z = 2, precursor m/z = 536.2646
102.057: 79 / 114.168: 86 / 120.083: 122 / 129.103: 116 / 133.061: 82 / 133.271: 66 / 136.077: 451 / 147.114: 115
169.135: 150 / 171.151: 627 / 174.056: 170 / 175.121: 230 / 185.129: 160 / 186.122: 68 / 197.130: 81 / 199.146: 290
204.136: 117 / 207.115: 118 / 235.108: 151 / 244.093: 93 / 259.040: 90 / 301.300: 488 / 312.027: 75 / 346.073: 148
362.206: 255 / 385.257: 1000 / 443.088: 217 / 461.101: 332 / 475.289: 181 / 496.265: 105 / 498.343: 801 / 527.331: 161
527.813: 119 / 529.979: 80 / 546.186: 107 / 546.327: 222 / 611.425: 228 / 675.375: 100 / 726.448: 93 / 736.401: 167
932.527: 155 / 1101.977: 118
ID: C[Pyro-carbamidomethyl]DSDILPLR, probability 75%
Precursor neutral mass: 1070.515 Da
Fragment annotation:
- y1, 175.121
- y3, 385.257
- y4, 498.343
- y5, 611.425
- y6, 726.448
- b2, 259.040
- b3, 346.073
- b4, 461.101
- b4-H2O, 443.088

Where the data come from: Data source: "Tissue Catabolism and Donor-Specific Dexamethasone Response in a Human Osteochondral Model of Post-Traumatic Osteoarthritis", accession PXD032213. Source species: Homo sapiens. Conditions of this sample: material: explant culture medium; clinical group: normal (Collins grade 0-1); treatment: mechanical injury + TNF-alpha/IL-6/sIL-6R; dose: 60% strain impact; 25 ng/mL TNF-alpha + 50 ng/mL IL-6 + 250 ng/mL sIL-6R; time: pooled medium days 3-21; medium: low-glucose phenol red-free DMEM. The digestion used trypsin. MS2 spectra: HCD, acquired on Q Exactive HF-X.